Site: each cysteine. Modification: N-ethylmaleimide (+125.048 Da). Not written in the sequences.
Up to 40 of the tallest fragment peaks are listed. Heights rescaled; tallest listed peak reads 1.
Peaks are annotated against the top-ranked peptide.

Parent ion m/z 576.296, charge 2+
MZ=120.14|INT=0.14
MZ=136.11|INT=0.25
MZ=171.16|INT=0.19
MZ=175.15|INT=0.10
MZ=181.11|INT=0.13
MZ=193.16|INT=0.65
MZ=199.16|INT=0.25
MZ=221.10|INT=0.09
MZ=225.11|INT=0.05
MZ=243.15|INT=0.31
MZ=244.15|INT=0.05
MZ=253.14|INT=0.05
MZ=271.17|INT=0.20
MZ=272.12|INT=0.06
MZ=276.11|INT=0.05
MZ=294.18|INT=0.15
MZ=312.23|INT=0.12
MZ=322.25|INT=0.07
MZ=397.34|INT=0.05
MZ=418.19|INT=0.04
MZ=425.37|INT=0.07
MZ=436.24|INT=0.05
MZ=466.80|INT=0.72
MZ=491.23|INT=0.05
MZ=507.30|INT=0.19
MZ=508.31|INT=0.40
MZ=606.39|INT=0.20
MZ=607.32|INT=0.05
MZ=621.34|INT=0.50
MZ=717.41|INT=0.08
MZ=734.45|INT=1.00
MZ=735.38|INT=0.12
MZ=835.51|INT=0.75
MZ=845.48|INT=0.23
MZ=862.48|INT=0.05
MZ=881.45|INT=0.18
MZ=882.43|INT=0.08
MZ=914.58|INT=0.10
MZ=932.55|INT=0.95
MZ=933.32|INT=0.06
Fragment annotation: imm F 120.14, y1 175.15, a2 243.15, b2-H2O 253.14, b2 271.17, b3 418.19, y3 436.24, y4 507.30, y5 606.39, y5 iso1 607.32, y6-NH3 717.41, y6 734.45, y6 iso1 735.38, b7-H2O 845.48, y7 881.45, y7 iso1 882.43
Possible sequences:
1) (+42.01)-DLFQVAFNR 0.65

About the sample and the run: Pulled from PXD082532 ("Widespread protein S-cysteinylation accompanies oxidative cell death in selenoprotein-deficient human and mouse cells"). Species in the dataset: Homo sapiens and Mus musculus. The study asks whether disrupting selenocysteine metabolism upstream of GPX4 drives oxidative cell death, measuring protein S-cysteinylation. PSTK-knockout human HT-1080 cells and Txnrd1-knockout mouse Pfa1 cells were treated with or without buthionine sulfoximine to deplete glutathione, in the presence of liproxstatin-1, and cysteinylated, NEM-capped and unmodified cysteines were quantified in the same run. In situ TCA precipitation, lysis with NEM thiol blocking, acetone re-precipitation, in-gel trypsin digestion; C18 nanoLC 130-min gradient, Orbitrap Fusion Lumos with FAIMS (-40/-55/-70 V), DDA with HCD and ion-trap MS2. Experimental condition: extract: in-gel tryptic digest. The proteins were cleaved with trypsin. Acquisition details: instrument Orbitrap Fusion Lumos, fragmentation HCD. Fragment masses are of low resolution, good to about 0.5 m/z.